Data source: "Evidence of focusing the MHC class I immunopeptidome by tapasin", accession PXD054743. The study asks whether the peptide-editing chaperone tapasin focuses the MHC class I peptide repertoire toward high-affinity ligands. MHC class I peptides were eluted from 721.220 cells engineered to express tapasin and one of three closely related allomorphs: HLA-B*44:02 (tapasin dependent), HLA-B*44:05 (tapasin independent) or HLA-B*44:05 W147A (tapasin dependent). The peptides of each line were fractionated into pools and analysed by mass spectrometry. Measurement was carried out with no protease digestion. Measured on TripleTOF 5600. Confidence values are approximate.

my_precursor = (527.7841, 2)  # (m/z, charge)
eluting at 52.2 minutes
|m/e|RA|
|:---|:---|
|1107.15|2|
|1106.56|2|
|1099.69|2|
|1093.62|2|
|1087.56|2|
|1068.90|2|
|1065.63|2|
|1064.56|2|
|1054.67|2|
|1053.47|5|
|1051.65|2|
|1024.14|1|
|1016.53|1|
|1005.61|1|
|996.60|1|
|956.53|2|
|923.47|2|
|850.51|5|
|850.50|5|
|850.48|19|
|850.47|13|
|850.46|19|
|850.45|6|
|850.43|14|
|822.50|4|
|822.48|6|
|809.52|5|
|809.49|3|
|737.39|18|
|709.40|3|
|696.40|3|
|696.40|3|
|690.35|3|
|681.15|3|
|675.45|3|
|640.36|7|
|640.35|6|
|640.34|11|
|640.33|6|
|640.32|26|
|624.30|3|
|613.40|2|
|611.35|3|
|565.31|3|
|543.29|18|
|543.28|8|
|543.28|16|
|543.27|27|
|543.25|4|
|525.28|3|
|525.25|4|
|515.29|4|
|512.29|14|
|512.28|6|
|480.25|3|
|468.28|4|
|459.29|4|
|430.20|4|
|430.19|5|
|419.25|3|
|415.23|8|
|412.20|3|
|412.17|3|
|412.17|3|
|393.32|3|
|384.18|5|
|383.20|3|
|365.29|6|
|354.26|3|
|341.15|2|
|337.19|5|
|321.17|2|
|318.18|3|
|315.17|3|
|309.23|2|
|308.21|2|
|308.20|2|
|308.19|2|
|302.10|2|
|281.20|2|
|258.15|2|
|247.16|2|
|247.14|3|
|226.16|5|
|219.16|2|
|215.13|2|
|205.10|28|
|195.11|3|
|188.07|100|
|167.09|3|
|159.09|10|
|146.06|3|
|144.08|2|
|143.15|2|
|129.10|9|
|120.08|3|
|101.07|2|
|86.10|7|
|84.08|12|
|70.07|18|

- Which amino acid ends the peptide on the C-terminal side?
  Tryptophan, symbol W.

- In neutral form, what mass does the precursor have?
  From (m/z − 1.00728) × 2 we get 1053.554 Da.

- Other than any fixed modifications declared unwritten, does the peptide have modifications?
  No.

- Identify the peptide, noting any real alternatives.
  KEGDLPPLW
How sure: 0.99

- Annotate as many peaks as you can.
  205.10  y1
318.18  y2
415.23  y3
512.29  y4
315.17  b3
430.20  b4
543.28  b5
640.33  b6
737.39  b7
850.47  b8
302.10  internal EGD
308.20  internal LPP
70.07  immonium P
84.08  immonium K-NH3
86.10  immonium L/I
159.09  immonium W

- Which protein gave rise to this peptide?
  NADH dehydrogenase [ubiquinone] 1 beta subcomplex subunit 9 (NDUFB9, Q9Y6M9), residues 159 to 167.

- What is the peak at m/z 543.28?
  The annotation at m/z 543.28 is b5, which stands for the first 5 residues (KEGDL), charge 1+.